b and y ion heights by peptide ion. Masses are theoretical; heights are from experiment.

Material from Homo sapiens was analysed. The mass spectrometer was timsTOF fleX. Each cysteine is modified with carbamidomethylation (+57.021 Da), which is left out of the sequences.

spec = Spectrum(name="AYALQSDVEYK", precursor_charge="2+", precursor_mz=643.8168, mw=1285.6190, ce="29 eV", peak_mz=np.array([235.108, 306.145, 310.176, 419.229, 439.219, 538.287, 547.287, 653.314, 740.346, 848.415, 868.405, 977.457, 981.489, 1052.526, 1140.521, 1215.589]), i=np.array([49, 50, 17, 23, 25, 15, 33, 27, 100, 23, 38, 23, 32, 19, 8, 9]), ion=["b2", "b3", "y2", "b4", "y3", "y4", "b5", "y5", "y6", "b8", "y7", "b9", "y8", "y9", "b10", "y10"])

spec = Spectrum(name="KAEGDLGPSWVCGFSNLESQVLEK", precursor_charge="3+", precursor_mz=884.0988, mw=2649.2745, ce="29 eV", peak_mz=np.array([501.230, 614.314, 650.803, 679.314, 703.398, 752.848, 755.864, 832.441, 855.421, 909.928, 945.525, 974.449, 1131.528, 1140.568, 1188.070, 1252.592]), i=np.array([53, 63, 59, 53, 9, 52, 87, 63, 53, 44, 9, 51, 75, 27, 50, 100]), ion=["b5", "b6", "b12^2", "b13^2", "y6", "b14^2", "y13^2", "y7", "b9", "b17^2", "y8", "b18^2", "b21^2", "b11", "b22^2", "b23^2"])

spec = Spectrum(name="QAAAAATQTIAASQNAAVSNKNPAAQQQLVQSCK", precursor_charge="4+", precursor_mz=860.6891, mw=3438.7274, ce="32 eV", peak_mz=np.array([271.140, 307.143, 394.175, 495.755, 522.234, 621.302, 734.387, 736.370, 814.405, 857.439, 862.445, 900.955, 927.489, 986.007, 990.504, 1042.030, 1090.556, 1126.075, 1142.577, 1156.596, 1186.093, 1189.599, 1221.611]), i=np.array([19, 29, 31, 64, 22, 100, 24, 45, 52, 55, 52, 6, 6, 38, 6, 31, 7, 44, 31, 12, 92, 35, 22]), ion=["b3", "y2", "y3", "y8^2", "y4", "y5", "y6", "y13^2", "b9", "y15^2", "y7", "y16^2", "b10", "y18^2", "y8", "b22^2", "b23^2", "b24^2", "y21^2", "b13", "y22^2", "y10", "y23^2"])

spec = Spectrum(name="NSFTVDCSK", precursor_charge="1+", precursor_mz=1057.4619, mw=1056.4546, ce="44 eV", peak_mz=np.array([394.175, 450.198, 509.202, 709.319, 824.324, 943.419]), i=np.array([90, 70, 100, 26, 25, 39]), ion=["y3", "b4", "y4", "y6", "b7", "y8"])

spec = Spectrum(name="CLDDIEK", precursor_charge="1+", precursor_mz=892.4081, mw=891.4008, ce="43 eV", peak_mz=np.array([276.155, 389.149, 504.176, 504.266, 617.260, 732.377, 746.303]), i=np.array([91, 85, 88, 60, 100, 81, 16]), ion=["y2", "b3", "b4", "y4", "b5", "y6", "b6"])

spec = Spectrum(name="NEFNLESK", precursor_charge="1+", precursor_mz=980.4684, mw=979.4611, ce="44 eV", peak_mz=np.array([505.204, 590.314, 618.288, 737.383, 747.331, 834.363]), i=np.array([100, 71, 26, 41, 69, 53]), ion=["b4", "y5", "b5", "y6", "b6", "b7"])

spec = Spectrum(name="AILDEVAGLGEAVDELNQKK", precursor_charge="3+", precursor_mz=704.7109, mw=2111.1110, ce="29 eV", peak_mz=np.array([298.213, 413.239, 542.282, 587.309, 615.820, 641.350, 672.362, 700.873, 712.388, 736.391, 759.436, 769.409, 785.925, 850.447, 874.463, 907.960, 964.502, 973.531, 1021.044, 1230.632, 1400.738]), i=np.array([32, 53, 38, 35, 73, 54, 38, 53, 61, 100, 47, 67, 64, 60, 43, 65, 88, 27, 52, 12, 23]), ion=["b3", "b4", "b5", "y10^2", "y11^2", "b6", "y12^2", "y13^2", "b7", "y14^2", "y6", "b8", "y15^2", "y16^2", "y7", "y17^2", "y18^2", "y8", "y19^2", "y11", "y13"])

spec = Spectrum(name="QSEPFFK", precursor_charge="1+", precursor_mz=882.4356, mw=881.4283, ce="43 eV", peak_mz=np.array([345.140, 441.250, 442.193, 538.302, 589.262, 667.345, 736.330, 754.377]), i=np.array([51, 38, 13, 100, 7, 31, 24, 19]), ion=["b3", "y3", "b4", "y4", "b5", "y5", "b6", "y6"])

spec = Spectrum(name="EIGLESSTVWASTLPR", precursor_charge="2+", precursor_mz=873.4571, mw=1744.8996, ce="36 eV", peak_mz=np.array([300.155, 385.256, 413.239, 486.303, 542.282, 573.336, 629.314, 644.373, 716.346, 830.452, 916.462, 929.520, 1030.568, 1117.600, 1173.579, 1204.632, 1333.675, 1361.658, 1446.759]), i=np.array([58, 47, 51, 12, 29, 37, 67, 53, 35, 51, 51, 22, 40, 32, 27, 100, 35, 34, 12]), ion=["b3", "y3", "b4", "y4", "b5", "y5", "b6", "y6", "b7", "y7", "b9", "y8", "y9", "y10", "b11", "y11", "y12", "b13", "y13"])